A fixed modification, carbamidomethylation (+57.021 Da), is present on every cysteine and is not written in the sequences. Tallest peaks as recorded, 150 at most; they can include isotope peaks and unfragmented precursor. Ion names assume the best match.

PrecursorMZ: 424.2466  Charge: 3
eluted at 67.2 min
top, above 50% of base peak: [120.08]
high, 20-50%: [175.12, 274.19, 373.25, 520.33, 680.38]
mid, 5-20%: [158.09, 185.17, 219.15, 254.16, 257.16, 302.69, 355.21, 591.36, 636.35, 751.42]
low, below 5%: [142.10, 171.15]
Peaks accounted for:
175.12: y1+ +R
274.19: y2+ +V
373.25: y3+ +V
520.33: y4+ +F
591.36: y5+ +A
355.21: b3+ +TPR
680.38: b6+ +PLD
751.42: b7+ +A
158.09: y1-NH3+
257.16: y2-NH3+
254.16: int PR
120.08: immonium F
Candidate: TPRPLDAFVVR
Estimated probability: 99%
Lower-ranked matches: none in contention
PTMs: none
Elemental formula: C58H95N17O15
Calculated monoisotopic mass: 1269.7194 Da
Error: -1.1 ppm
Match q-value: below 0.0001
Measured neutral mass: 1269.718 Da

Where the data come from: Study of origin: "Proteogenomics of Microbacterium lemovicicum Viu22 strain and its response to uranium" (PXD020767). Taxon: Microbacterium sp. LEw-1055. Recorded for this sample: strain: Viu22. Digest: trypsin. Instrument: Q Exactive HF.